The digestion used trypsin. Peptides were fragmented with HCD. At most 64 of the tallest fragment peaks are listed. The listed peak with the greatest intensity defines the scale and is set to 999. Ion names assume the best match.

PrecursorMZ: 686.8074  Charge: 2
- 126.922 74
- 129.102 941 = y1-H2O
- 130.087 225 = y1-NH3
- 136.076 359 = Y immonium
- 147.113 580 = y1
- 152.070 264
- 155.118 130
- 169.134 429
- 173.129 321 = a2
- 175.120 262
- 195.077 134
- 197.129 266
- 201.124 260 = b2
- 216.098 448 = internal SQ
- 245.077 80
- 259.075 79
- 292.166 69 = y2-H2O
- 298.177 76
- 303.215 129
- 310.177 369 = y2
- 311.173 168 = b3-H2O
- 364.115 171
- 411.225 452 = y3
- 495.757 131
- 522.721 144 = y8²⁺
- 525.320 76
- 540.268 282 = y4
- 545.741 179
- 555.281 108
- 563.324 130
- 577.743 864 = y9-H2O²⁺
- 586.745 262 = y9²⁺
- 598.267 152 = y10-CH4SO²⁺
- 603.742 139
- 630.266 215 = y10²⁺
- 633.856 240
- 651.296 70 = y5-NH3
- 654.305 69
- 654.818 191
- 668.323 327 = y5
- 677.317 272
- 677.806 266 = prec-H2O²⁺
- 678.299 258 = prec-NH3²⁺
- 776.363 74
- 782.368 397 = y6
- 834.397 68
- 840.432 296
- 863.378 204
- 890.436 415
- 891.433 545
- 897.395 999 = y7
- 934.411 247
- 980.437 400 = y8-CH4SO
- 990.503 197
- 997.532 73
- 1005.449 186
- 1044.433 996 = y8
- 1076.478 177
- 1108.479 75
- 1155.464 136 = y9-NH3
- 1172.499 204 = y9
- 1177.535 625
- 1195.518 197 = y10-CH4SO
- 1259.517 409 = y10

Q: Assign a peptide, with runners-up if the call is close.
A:
#1 ISQM(ox)DNQETYK [firm, 99%]